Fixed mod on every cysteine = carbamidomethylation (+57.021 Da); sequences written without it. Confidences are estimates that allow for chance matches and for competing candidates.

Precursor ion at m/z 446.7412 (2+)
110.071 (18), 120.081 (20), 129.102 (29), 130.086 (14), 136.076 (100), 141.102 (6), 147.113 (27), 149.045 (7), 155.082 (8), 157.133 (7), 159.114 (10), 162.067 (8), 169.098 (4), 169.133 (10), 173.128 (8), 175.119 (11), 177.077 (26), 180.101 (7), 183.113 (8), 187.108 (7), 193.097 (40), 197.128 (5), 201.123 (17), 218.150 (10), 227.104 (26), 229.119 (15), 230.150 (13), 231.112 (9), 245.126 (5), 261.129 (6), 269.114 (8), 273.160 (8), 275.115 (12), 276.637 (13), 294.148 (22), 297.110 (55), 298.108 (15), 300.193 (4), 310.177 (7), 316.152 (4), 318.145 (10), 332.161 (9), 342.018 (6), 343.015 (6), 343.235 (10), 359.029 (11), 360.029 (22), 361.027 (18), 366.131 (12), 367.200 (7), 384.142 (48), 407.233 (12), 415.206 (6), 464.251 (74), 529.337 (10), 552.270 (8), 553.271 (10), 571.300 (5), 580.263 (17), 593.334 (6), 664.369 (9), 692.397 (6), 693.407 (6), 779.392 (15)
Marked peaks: 147.113 y1 +K, 310.177 y2 +Y, 367.200 y3 +G, 464.251 y4 +P, 664.369 y6 +SI, 779.392 y7 +D, 229.119 b2 +LD, 316.152 b3 +S, 129.102 y1-H2O, 130.086 y1-NH3, 201.123 a2, 318.145 PGY internal, 136.076 imm. Y
Peptide candidates:
- LDSIPGYK [0.99]
Modified residues: none
Molecular formula: C41H65N9O13
Calculated monoisotopic mass: 891.4702 Da
Explained intensity: 34%
Bond coverage: 7 of 7
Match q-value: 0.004
Protein: Coatomer subunit gamma (copg1, Q9NKX3)
Protein positions: 672-679
Organism: Bombyx mori

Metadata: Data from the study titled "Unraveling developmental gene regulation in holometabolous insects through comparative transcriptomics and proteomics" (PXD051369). In terms of species, the sample is from Bombyx mori. Sample details: material: whole animal; time: egg, freshly laid (white); stage: egg. Digestion of the proteins employed trypsin. How were the spectra acquired? On Orbitrap Exploris 480, using HCD.